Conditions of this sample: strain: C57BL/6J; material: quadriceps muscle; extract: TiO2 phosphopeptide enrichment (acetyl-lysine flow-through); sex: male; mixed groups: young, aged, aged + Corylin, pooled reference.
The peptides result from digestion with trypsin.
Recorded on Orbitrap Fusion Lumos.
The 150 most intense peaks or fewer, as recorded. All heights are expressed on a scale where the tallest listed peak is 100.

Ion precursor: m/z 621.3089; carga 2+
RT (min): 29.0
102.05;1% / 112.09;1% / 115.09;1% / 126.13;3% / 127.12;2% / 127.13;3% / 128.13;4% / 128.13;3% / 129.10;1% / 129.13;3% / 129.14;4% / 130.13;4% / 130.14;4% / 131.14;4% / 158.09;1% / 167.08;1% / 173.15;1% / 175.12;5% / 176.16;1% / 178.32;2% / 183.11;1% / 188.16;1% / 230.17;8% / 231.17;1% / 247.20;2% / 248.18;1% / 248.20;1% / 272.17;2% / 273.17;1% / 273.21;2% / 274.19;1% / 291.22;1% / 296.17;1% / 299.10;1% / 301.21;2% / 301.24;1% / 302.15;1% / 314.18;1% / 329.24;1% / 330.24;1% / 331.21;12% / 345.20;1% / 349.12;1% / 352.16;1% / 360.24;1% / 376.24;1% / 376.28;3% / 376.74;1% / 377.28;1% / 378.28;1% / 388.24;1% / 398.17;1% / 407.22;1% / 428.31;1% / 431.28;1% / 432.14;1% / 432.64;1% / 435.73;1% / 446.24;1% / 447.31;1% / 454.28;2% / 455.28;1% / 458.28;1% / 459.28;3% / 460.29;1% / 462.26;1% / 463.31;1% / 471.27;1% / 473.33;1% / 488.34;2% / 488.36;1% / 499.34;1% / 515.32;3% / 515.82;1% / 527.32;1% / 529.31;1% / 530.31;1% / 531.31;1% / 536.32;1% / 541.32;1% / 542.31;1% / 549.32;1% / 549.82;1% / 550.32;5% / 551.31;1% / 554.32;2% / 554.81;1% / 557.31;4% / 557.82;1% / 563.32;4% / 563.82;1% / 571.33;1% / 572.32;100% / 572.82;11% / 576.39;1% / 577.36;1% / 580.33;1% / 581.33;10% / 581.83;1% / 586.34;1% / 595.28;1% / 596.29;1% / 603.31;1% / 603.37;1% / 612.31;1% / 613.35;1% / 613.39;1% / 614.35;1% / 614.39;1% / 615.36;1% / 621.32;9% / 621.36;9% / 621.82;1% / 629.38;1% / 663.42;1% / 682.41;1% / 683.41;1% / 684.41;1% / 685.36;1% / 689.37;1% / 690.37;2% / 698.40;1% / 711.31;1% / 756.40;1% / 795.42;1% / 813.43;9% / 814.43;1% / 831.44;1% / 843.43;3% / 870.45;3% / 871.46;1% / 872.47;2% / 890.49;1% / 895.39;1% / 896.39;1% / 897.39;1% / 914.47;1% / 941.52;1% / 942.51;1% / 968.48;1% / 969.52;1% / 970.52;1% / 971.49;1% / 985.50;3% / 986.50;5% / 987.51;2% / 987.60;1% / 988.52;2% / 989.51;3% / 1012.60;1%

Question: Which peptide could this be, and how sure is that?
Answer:
- [+229.1629]-ASALGS[+79.9663]DGVR (99%)

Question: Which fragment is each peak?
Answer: p-98^2 at 572.32, y3 at 331.21, p-98^2 13C at 572.82, b7-98 at 813.43, tag ion at 230.17, y1 at 175.12, reporter at 130.14, reporter at 131.14, reporter at 129.14, reporter at 128.13, reporter at 130.13, b8-98 at 870.45, reporter at 128.13, reporter at 127.13, reporter at 126.13, y9-98 at 843.43, reporter at 129.13, b3 at 459.28, reporter at 127.12, b1 at 301.21, a1 at 273.21, b2 at 388.24, y8-98 at 756.40, b9-98 at 969.52, tag ion 13C at 231.17, y1-17 at 158.09, b6-98 at 698.40, y4 at 446.24, b5 at 629.38, a3 at 431.28, b7-98 13C at 814.43, immonium R-17 at 112.09, y7-98 at 685.36, y2 at 274.19, a2 at 360.24, b9-98 13C at 970.52, y3-17 at 314.18